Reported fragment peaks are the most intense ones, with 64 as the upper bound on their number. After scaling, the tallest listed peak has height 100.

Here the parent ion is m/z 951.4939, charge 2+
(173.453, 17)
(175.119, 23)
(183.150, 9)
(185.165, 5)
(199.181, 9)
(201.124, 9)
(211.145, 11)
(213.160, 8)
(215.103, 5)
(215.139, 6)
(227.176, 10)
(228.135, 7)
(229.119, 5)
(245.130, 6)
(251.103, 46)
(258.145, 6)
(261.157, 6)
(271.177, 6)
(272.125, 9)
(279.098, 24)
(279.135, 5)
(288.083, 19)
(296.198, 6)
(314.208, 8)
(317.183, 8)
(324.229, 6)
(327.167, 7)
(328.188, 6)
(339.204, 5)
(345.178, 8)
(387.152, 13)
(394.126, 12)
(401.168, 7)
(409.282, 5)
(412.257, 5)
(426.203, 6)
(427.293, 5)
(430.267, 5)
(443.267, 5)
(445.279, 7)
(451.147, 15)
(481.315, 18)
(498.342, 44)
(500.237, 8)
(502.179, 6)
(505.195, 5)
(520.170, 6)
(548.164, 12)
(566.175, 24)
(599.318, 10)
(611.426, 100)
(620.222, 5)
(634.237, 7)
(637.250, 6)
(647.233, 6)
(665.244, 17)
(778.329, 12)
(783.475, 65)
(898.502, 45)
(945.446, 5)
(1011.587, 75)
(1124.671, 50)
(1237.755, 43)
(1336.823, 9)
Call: ISSGIYSAFDATMLALNK, probability 60%
Explained peaks: [(201.124, "b(2)+"), (261.157, "y(2)+"), (317.183, "a(4)+"), (327.167, "b(4)-H2O+"), (345.178, "b(4)+"), (445.279, "y(4)+")]

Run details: Source organism: Fusobacterium nucleatum subsp. nucleatum ATCC 23726. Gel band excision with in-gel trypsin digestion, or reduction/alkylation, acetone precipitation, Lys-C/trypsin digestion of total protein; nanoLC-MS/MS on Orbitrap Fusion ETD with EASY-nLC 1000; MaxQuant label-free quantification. Sample conditions: strain: ATCC 23726; material: cells; genome: NZ_CP028109.1. Proteins were cut into peptides with trypsin. The spectra come from Orbitrap Fusion, and fragmentation was by HCD.